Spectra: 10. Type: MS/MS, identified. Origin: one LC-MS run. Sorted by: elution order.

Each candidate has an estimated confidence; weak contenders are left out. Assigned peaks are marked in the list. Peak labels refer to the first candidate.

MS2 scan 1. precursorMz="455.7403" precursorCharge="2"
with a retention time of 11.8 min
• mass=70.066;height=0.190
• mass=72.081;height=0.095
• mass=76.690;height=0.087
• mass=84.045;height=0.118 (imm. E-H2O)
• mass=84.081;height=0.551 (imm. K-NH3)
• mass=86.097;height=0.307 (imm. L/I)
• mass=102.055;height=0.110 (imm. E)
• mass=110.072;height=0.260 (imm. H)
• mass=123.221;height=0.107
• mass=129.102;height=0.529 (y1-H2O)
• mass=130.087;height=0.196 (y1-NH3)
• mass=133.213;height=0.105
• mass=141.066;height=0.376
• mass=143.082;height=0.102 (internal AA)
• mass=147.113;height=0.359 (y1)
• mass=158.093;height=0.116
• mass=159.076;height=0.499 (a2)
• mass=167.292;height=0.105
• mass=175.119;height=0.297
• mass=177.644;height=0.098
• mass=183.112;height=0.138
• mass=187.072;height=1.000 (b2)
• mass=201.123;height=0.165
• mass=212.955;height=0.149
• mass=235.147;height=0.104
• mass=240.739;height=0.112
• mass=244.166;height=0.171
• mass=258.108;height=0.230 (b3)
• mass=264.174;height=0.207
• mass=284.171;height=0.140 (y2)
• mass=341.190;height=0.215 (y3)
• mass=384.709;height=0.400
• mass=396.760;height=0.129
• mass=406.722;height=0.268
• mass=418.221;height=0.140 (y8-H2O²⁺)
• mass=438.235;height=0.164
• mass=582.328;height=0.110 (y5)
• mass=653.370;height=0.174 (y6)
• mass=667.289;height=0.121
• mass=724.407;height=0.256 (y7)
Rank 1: GEAAQLGHK (99%)

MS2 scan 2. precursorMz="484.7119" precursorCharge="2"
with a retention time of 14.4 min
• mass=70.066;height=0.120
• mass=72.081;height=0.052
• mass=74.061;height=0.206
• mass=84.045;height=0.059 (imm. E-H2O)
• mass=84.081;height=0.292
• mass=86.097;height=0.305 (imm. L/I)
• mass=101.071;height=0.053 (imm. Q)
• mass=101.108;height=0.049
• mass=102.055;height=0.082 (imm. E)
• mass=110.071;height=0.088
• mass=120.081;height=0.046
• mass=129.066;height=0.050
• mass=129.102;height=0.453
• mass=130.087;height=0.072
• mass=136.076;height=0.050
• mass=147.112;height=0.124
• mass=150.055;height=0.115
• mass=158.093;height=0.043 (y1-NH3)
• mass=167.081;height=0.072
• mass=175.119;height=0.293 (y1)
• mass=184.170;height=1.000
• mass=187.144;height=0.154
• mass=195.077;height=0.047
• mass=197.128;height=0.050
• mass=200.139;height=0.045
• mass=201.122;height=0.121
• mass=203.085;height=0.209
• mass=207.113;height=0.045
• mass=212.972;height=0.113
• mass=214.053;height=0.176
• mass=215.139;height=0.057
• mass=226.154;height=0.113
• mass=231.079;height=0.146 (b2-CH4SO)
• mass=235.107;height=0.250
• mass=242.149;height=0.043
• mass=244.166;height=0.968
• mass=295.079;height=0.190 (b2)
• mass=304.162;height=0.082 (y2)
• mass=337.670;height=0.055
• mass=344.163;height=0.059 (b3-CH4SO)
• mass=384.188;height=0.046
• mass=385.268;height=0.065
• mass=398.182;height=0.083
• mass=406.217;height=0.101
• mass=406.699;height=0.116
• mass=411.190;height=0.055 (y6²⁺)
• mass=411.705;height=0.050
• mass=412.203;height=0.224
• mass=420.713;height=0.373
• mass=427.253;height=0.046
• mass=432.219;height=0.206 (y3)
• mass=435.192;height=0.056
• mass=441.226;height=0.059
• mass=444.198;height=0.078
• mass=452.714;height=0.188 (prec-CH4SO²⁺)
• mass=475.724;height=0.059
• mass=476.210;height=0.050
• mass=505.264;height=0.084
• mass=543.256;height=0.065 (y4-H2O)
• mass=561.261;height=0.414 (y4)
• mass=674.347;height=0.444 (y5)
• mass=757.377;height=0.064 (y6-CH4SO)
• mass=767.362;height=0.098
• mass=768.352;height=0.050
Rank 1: M[+15.9949]M[+15.9949]LEQER (99%)

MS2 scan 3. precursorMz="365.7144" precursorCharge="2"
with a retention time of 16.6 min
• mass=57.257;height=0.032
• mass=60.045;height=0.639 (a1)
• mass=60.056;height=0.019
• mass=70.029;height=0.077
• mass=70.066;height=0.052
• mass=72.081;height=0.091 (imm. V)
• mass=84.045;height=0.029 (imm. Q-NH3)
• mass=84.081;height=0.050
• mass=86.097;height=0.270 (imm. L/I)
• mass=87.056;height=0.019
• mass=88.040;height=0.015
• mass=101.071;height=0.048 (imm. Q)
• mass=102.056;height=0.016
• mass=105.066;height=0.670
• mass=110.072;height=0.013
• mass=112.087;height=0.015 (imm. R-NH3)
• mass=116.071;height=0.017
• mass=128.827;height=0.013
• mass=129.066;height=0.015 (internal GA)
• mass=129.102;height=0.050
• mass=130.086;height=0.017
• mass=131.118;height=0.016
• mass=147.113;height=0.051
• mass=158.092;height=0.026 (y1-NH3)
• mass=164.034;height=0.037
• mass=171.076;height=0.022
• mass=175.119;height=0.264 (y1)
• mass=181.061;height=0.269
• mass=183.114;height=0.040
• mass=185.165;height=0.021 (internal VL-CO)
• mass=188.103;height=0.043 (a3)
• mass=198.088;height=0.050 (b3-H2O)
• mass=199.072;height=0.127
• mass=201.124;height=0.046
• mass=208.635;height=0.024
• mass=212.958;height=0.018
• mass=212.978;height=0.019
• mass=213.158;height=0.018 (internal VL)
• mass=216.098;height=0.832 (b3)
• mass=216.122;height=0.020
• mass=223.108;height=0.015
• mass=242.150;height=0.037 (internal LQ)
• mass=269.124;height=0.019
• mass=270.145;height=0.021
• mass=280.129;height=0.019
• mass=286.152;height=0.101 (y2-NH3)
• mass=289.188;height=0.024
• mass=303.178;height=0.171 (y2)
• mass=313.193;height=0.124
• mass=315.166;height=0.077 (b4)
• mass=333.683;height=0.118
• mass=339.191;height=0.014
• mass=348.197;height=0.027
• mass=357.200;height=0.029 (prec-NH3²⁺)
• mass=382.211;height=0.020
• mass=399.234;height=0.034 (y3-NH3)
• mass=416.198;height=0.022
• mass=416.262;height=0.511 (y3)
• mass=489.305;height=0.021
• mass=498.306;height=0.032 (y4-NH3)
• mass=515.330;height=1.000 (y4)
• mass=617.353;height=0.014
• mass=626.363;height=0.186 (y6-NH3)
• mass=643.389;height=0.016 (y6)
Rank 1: SGAVLQR (99%)

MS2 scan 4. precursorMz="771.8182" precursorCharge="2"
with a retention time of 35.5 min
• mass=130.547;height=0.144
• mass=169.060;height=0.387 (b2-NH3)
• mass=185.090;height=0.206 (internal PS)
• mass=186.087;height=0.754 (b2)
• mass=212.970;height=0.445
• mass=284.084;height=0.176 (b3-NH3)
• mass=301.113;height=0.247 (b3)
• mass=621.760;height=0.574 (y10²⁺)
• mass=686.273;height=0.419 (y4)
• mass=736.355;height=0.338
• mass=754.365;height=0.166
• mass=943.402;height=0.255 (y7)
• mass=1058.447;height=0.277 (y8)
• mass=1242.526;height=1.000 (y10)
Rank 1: NADPSDSGLYC[+71.0371]C[+71.0371]R (90%)

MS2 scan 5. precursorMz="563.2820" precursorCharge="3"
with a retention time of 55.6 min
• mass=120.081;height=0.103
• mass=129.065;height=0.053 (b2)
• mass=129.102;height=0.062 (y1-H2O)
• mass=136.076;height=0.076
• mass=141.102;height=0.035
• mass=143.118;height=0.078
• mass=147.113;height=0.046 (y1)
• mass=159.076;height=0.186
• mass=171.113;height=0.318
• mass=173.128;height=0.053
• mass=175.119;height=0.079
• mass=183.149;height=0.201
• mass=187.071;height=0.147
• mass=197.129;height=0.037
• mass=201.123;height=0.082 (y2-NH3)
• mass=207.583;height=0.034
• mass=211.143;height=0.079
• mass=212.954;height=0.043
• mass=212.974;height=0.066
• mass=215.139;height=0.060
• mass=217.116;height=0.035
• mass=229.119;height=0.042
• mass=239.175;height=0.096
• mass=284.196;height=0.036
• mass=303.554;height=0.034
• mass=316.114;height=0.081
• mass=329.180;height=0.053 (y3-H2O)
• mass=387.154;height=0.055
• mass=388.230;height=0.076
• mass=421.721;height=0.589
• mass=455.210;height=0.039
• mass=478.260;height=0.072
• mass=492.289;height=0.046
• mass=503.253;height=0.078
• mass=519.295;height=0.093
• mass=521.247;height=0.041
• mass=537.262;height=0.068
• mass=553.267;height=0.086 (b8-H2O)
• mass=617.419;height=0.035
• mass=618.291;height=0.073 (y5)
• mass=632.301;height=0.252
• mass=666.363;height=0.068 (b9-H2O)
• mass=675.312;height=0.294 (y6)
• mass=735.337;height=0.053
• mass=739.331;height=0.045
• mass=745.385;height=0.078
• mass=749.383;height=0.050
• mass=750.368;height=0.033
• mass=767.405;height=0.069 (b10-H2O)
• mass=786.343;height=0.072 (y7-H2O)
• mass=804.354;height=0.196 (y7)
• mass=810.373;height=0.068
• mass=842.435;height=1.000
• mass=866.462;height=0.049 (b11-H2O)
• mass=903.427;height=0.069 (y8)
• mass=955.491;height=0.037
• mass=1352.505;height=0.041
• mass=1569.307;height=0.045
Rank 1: GAGTGGLGLTVEGPC[+71.0371]EAK (90%)
Apparently also in the isolation window: VAIPIEDVNR (2+, m/z 563.32): b2 171.113, y1 175.119, b3 284.196, y3 388.230, y5 632.301, y6 745.385, y7 842.435

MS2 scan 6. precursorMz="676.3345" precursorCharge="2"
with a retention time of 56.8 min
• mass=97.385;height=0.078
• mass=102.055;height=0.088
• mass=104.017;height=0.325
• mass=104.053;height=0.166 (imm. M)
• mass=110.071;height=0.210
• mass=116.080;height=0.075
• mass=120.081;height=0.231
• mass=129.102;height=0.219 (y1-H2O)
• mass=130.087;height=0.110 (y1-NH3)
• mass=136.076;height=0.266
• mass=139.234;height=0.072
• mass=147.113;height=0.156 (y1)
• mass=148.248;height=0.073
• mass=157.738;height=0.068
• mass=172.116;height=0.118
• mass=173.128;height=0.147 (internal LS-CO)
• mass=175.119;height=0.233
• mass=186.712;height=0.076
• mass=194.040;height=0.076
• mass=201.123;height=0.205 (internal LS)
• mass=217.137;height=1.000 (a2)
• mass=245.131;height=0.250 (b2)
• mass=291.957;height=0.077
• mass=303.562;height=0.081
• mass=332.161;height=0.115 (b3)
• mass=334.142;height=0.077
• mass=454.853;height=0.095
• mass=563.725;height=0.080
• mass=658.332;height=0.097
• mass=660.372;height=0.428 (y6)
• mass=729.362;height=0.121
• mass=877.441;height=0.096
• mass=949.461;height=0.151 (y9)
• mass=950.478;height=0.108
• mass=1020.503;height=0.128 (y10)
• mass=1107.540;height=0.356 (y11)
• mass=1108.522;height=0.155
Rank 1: MLSASSDPMSVVK (90%)

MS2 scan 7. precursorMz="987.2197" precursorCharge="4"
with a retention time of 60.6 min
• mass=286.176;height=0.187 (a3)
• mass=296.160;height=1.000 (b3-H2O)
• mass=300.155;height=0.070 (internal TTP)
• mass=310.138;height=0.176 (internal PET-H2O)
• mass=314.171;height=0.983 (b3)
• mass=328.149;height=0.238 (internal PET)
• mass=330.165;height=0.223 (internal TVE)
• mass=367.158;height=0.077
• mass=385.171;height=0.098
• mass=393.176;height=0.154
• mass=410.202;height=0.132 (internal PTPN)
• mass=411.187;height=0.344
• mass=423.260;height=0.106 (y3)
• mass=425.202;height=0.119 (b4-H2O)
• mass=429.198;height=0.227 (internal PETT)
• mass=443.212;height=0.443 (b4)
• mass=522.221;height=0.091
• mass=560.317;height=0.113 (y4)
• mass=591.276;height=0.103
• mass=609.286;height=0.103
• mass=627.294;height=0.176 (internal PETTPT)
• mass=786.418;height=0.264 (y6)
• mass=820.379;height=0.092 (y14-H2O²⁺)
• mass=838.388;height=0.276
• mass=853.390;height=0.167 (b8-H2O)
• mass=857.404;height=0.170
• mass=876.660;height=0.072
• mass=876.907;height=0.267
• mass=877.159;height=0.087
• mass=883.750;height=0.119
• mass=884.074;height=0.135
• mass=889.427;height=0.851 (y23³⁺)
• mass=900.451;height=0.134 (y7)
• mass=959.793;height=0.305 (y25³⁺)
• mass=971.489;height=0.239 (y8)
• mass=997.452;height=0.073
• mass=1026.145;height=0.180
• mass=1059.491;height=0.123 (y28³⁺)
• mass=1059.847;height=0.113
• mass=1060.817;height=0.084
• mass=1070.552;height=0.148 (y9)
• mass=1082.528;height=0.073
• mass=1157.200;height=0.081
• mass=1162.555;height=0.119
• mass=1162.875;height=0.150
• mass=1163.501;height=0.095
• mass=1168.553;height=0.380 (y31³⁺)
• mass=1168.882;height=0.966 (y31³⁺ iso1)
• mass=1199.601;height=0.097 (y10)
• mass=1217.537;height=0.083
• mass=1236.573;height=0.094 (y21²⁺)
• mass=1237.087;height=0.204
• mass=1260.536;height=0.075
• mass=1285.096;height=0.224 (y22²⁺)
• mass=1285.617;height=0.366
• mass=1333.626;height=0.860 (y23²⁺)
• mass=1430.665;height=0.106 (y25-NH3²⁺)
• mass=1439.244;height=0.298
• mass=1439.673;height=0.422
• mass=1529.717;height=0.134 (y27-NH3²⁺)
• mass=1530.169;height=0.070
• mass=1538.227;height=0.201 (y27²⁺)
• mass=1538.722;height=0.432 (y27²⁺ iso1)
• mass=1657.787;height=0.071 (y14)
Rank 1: [+42.0106]-ATVEPETTPTPNPPPTEEEKTESNQEVANPEHYIK (90%)

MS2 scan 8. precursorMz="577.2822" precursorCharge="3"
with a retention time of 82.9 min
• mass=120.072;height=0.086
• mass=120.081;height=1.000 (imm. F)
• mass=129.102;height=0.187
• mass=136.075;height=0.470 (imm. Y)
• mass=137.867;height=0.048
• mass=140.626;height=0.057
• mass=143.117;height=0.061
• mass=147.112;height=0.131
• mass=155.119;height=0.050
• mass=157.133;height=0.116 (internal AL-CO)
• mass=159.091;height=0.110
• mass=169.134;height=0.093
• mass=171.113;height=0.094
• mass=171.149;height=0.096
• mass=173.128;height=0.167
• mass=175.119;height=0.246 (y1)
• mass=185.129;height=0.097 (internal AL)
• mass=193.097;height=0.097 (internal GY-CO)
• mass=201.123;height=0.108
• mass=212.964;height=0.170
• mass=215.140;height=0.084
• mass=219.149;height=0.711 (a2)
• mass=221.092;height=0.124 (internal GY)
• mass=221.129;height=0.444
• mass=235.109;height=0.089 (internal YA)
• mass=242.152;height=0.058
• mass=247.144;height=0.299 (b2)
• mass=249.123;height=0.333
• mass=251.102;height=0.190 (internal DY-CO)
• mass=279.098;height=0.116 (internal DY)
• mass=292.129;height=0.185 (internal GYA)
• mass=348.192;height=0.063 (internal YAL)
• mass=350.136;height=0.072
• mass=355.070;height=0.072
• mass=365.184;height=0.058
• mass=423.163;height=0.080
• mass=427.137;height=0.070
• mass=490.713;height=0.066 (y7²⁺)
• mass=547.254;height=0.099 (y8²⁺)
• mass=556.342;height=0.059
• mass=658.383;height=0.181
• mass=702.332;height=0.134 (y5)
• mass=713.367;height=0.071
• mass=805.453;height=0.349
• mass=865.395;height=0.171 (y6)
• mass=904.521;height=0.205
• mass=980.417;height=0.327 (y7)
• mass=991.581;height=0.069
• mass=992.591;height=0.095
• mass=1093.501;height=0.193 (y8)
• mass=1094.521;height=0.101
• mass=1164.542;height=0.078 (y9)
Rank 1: FVVGYALDYNEHFR (99%)

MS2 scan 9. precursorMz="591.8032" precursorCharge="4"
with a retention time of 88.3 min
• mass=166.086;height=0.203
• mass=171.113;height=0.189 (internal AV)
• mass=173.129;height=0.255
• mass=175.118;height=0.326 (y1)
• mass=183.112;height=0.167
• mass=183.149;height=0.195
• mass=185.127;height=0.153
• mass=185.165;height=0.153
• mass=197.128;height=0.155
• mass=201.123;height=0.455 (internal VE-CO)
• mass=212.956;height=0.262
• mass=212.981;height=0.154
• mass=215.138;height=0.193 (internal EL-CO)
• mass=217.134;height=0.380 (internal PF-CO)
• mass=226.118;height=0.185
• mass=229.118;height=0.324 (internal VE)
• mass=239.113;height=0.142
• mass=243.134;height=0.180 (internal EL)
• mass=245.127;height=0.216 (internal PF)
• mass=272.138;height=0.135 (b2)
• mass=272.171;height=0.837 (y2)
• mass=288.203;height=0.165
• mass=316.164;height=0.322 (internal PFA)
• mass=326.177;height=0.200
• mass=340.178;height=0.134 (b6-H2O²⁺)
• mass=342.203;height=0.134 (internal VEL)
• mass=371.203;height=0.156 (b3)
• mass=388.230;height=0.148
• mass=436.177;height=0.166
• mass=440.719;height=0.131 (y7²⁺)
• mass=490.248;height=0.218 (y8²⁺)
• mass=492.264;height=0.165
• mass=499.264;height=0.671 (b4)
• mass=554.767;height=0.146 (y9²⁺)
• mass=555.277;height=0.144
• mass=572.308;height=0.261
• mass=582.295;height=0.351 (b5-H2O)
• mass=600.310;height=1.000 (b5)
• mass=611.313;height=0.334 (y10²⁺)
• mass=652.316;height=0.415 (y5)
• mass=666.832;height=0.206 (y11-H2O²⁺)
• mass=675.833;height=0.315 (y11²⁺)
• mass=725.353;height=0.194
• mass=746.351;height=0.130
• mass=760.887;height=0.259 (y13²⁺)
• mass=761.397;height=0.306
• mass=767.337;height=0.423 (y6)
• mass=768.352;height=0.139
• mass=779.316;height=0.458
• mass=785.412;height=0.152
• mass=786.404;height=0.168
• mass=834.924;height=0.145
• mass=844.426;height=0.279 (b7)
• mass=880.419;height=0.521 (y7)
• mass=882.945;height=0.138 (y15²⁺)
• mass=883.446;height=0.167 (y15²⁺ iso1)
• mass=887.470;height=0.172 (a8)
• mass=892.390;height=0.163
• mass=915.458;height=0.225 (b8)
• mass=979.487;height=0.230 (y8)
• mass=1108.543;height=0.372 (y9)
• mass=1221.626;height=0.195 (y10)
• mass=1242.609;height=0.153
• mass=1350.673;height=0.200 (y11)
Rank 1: RDVQTPFAVELEVLDNHEPR (99%)

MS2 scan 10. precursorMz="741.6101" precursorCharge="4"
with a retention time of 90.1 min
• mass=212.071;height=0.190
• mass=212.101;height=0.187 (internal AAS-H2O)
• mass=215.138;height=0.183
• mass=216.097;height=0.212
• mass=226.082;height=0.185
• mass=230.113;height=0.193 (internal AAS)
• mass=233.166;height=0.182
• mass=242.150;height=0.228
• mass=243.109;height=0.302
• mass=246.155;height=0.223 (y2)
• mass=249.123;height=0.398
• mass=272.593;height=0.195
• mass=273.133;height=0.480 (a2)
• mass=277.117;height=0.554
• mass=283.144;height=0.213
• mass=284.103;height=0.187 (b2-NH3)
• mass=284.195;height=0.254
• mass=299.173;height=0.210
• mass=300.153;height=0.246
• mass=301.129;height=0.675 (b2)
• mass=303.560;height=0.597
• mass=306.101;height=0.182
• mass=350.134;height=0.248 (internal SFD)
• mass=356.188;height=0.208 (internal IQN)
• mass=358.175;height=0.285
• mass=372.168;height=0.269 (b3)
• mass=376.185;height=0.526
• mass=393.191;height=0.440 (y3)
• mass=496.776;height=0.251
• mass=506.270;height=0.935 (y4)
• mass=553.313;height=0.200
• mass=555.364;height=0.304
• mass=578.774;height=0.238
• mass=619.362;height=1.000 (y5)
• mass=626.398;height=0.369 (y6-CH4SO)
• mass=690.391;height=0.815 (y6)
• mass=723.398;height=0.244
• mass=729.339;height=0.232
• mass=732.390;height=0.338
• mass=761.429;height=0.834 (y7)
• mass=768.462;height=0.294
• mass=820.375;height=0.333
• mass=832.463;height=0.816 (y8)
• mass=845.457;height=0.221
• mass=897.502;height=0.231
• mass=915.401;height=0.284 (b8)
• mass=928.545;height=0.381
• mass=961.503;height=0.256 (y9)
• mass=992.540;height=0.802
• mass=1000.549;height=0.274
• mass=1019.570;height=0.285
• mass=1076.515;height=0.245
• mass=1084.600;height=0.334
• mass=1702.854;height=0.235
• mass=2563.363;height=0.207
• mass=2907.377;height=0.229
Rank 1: NWADAQTQIQNIAASFDQEAAAILM[+15.9949]AR (90%)

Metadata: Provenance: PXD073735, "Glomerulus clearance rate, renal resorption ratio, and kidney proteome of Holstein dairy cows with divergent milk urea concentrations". The sample was taken from Bos taurus. Digested with trypsin. Spectra from Q Exactive HF.